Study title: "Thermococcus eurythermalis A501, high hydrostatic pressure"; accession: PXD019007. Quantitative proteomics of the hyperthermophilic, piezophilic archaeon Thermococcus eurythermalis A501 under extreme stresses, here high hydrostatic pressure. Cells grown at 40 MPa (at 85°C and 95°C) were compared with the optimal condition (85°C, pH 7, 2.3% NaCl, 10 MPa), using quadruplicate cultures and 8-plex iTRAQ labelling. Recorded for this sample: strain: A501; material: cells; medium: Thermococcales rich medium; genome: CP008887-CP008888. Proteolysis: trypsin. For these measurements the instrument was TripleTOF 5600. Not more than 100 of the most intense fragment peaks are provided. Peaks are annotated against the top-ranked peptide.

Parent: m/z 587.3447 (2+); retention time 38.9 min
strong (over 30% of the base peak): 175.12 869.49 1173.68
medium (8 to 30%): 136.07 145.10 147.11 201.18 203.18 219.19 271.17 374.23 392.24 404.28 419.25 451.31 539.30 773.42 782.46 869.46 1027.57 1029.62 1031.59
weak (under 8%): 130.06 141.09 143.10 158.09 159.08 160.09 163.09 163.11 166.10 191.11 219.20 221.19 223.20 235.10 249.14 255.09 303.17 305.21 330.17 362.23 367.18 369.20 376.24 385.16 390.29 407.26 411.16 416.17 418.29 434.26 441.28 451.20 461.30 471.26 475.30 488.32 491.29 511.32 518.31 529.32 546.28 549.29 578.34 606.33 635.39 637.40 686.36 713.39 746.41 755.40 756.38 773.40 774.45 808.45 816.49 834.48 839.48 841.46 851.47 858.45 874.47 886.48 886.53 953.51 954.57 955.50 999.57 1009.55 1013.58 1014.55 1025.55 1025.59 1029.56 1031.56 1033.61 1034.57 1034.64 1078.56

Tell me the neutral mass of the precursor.
The m/z less the proton mass (1.00728), all multiplied by 2, is 1172.675 Da.

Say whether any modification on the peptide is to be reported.
The answer is yes: an iTRAQ 8-plex tag on the N-terminus.

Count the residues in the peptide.
7 residues long.

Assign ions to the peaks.
y1 175.12, y4 488.32, y5 635.39, y6 782.46, b1 392.24, b2 539.30, b4 773.42, b5 886.48, b6 999.57, y1-NH3 158.09, y2-NH3 271.17, b4-H2O 755.40, a2 511.32, parent-H2O++ 578.34, parent 1173.68, cleaved tag 305.21

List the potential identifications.
  [iTRAQ8plex]-SFFSLLR [99%]

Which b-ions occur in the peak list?
b1, b2, b4, b5 and b6.